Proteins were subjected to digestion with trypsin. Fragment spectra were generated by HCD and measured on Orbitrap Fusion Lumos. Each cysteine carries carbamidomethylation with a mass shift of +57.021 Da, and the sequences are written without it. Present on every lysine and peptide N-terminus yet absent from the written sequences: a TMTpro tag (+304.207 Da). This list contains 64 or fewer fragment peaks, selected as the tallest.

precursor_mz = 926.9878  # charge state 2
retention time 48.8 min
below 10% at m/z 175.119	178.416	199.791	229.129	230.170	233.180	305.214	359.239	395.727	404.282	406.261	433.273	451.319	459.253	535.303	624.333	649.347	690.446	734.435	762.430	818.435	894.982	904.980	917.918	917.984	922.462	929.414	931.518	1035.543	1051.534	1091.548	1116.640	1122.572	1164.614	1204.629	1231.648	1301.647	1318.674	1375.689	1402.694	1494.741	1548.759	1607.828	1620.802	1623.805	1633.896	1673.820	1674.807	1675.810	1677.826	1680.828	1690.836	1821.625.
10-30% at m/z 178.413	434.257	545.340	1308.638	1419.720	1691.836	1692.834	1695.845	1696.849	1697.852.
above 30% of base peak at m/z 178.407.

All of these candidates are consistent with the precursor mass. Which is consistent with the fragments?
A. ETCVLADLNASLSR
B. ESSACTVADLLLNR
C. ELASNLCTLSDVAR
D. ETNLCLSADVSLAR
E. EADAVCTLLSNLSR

The answer is ETNLCLSADVSLAR, option D.

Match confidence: 0.99
Annotated peaks:
mz,ion
175.119,y1
229.129,y2-NH3
305.214,whole tag
359.239,y3
406.261,a1
434.257,b1
535.303,b2
545.340,y5
649.347,b3
734.435,a4
762.430,b4
818.435,y8
917.984,precursor-H2O++
922.462,b5
931.518,y9
1035.543,b6
1091.548,y10
1122.572,b7
1204.629,y11
1301.647,y12-NH3
1308.638,b9
1318.674,y12
1402.694,y13-NH3
1419.720,y13
1494.741,b11
1607.828,b12